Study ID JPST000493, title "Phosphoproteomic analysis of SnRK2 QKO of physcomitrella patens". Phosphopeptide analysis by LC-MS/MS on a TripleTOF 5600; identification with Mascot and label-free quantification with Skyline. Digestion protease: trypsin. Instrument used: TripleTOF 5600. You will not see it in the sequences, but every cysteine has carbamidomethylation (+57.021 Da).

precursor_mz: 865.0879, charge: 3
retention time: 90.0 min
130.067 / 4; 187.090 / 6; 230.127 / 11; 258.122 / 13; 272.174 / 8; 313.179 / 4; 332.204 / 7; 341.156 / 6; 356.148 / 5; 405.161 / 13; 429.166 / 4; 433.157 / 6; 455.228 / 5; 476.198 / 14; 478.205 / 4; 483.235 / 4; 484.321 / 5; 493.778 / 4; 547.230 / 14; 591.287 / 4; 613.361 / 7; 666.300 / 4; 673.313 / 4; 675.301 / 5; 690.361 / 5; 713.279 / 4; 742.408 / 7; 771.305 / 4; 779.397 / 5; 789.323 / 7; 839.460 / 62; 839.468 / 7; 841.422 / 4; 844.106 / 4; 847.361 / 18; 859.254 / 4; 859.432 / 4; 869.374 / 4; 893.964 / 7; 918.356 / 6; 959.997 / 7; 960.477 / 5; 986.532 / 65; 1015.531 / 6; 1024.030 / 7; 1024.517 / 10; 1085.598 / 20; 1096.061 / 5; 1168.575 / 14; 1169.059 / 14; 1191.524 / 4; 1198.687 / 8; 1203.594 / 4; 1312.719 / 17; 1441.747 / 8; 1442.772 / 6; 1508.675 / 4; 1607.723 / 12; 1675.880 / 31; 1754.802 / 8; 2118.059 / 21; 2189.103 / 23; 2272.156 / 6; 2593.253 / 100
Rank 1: AWM[+15.9949]AAQDQPHENLVFPEEVLPR (prob. 0.99)
Formula: C116H173N31O35S
Mass error: -0.5 ppm
Share of listed intensity explained: 76%
Backbone bonds with an ion: 16 of 21
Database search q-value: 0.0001
Precursor neutral mass: 2592.242 Da
Matched peaks: 272.17 y2+, 484.32 y4+, 613.36 y5+, 742.41 y6+, 839.46 y7+, 986.53 y8+, 493.78 y8++, 1085.60 y9+, 1198.69 y10+, 1312.72 y11+, 1441.75 y12+, 1675.88 y14+, 960.00 y16++, 1024.03 y17++, 2118.06 y18+, 2189.10 y19+, 1168.58 y20++, 258.12 b2+, 405.16 b3+, 476.20 b4+, 547.23 b5+, 675.30 b6+, 1508.68 b13+, 1607.72 b14+, 1754.80 b15+, 893.96 y15-NH3++, 483.24 b5-CH4SO+, 869.37 b15-NH3++, 230.13 a2+, 2593.25 p+, 356.15 int PEE, 478.21 int DQPH, 591.29 int PHENL, 690.36 int PHENLV